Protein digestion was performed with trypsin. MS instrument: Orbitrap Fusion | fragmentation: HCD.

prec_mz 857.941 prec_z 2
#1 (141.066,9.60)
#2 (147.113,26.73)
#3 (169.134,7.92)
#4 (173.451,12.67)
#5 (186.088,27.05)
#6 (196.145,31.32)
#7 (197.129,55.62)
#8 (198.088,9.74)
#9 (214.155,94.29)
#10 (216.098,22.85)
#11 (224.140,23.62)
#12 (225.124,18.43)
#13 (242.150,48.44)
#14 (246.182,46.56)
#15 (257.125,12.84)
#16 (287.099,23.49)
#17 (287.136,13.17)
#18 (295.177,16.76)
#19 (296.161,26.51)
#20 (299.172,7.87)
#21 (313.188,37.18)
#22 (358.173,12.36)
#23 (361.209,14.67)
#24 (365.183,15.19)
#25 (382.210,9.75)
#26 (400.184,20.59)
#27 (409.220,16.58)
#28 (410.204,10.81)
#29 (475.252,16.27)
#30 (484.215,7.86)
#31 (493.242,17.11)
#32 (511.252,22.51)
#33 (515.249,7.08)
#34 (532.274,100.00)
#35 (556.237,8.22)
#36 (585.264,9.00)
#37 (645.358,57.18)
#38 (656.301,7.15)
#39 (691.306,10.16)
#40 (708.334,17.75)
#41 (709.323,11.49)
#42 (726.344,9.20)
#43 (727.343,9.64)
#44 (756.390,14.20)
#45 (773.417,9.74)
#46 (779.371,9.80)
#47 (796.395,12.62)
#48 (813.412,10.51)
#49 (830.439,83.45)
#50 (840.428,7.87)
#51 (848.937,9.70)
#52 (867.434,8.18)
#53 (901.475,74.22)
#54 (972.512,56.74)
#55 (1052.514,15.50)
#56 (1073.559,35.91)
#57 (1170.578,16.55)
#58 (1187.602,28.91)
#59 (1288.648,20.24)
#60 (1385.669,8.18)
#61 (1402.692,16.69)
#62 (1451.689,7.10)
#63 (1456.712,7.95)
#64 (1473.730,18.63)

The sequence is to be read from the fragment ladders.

A neutral mass of 1713.867 Da follows from the precursor at m/z 857.941 with charge 2+.

Stepping through the y ions from the C-terminus, beginning from water plus a proton (19.018):
y1 147.113: +128.095 = K
y2 246.182: +99.069 = V
y3 361.209: +115.027 = D
y4 475.252: +114.043 = N
y5 532.274: +57.022 = G
y6 645.358: +113.084 = L/I
y7 773.417: +128.059 = Q
y8 830.439: +57.022 = G
y9 901.475: +71.036 = A
y10 972.512: +71.037 = A
y11 1073.559: +101.047 = T
y12 1187.602: +114.043 = N
y13 1288.648: +101.046 = T
y14 1402.692: +114.044 = N
y15 1473.730: +71.038 = A
Beyond the last y ion, up to the whole peptide (MH+): 241.14 = a gap consistent with L/I + Q

The b series is read from the N-terminus and starts from a proton (1.007):
b2 242.150: +241.143 = a gap consistent with L/I + Q
b3 313.188: +71.038 = A

Combined: {241.143}ANTNTAAGQLGNDVK. These steps give only the mass of each gap. Read L as L or I.

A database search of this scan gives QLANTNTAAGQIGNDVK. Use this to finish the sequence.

241.143 = QL (calculated 241.143)
Peptide mass: 1713.865 Da (calculated).

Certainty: confident
Matched peaks: 147.11 is y1; 186.09 is internal AN; 198.09 is internal NT-H2O; 214.16 is a2; 216.10 is internal NT; 224.14 is b2-H2O; 225.12 is b2-NH3; 242.15 is b2; 246.18 is y2; 257.13 is internal AGQ; 287.10 is internal GND; 287.14 is internal ANT; 295.18 is b3-H2O; 296.16 is b3-NH3; 299.17 is internal LAN; 313.19 is b3; 358.17 is internal NTAA; 361.21 is y3; 400.18 is internal IGND; 409.22 is b4-H2O; 410.20 is b4-NH3; 475.25 is y4; 511.25 is b5-NH3; 515.25 is y5-NH3; 532.27 is y5; 645.36 is y6; 726.34 is b7-NH3; 756.39 is y7-NH3; 773.42 is y7; 796.40 is b8-H2O; 813.41 is y8-NH3; 830.44 is y8; 848.94 is precursor-H2O^2; 867.43 is b9-H2O; 901.48 is y9; 972.51 is y10; 1052.51 is b11-H2O; 1073.56 is y11; 1170.58 is y12-NH3; 1187.60 is y12; 1288.65 is y13; 1385.67 is y14-NH3; 1402.69 is y14; 1451.69 is b15-H2O; 1456.71 is y15-NH3; 1473.73 is y15